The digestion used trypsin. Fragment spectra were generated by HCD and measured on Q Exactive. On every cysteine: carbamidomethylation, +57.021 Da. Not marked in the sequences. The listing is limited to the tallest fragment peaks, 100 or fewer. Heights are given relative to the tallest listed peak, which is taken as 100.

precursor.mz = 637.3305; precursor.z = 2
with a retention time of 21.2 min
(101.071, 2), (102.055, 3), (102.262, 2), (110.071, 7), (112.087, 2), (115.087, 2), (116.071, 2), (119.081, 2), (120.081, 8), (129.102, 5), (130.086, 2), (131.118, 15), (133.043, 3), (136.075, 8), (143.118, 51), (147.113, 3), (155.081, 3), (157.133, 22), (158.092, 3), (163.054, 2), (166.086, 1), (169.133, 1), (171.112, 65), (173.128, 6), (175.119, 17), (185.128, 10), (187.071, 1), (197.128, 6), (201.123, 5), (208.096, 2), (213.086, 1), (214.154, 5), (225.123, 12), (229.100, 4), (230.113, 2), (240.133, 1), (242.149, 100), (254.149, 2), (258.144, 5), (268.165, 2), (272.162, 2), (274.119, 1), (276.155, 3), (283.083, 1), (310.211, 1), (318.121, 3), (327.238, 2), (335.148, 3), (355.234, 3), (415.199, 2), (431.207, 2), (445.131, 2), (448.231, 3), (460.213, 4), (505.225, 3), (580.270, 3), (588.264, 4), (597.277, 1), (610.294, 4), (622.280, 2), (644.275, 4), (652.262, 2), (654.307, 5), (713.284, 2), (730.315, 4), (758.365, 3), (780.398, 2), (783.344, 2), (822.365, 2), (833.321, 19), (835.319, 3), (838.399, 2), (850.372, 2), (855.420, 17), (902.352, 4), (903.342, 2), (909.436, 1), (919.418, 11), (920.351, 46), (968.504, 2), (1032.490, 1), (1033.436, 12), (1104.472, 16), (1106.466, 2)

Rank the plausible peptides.
IQIPGIM[Oxidation]NDEK [confident]

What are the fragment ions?
ion	m/z
b2	242.149
y8-64	855.420
b2-17	225.123
y8	919.418
y2-18	258.144
a2	214.154
y1-18	129.102
y5-64	588.264
y8^2	460.213
y5-17^2	318.121
y2	276.155
y7-64	758.365
y4	505.225
b3	355.234
Imm-E	102.055
y1	147.113
Imm-Q	101.071
int IPG	268.165
a3	327.238
y5	652.262
int PGIM[Oxidation]	415.199
y7	822.365
y9-64	968.504
y1-17	130.086